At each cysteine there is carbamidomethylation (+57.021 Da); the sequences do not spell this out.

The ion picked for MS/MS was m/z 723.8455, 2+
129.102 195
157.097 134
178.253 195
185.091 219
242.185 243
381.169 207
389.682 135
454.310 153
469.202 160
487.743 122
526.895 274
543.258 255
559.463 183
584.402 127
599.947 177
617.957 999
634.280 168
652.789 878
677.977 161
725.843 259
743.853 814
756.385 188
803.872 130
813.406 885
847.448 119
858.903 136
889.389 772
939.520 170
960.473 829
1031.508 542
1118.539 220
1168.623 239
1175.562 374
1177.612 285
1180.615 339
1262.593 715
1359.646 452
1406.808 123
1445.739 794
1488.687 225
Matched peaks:
* 813.406 = y7
* 960.473 = y8
* 1262.593 = y12
* 1031.508 = y9
* 1359.646 = y13
* 1175.562 = y11
* 1118.539 = y10
* 185.091 = b2
* 756.385 = y6
* 634.280 = b7
* 469.202 = b6-18
* 157.097 = a2
Sequences that fit: {"SPSGSAFGSQENLR[Label:13C(6)15N(4)]": "very strong"}
Chemical formula: C53[13C]6H93N15[15N]4O23
Calculated mass: 1445.6774 Da
Share of listed intensity explained: 36%
Bond coverage: 8 of 13
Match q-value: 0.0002
Source protein: Dedicator of cytokinesis protein 7 (DOCK7, Q96N67)
Residues the ladder does not order: S9-R14

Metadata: Material from Homo sapiens was analysed. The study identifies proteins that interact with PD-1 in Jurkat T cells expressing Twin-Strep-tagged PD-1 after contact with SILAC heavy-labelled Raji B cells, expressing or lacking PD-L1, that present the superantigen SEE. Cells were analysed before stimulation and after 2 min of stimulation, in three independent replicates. Recorded for this sample: strain: Jurkat T cells with heavy-labelled Raji B cells; material: PD-1-OST affinity-purified complexes from cell lysate; extract: Strep-Tactin affinity purification. Protease for the digest: trypsin. Analysis was carried out on Orbitrap Fusion Lumos. Fragments with a clear isotope pattern were recalculated as singly charged ions.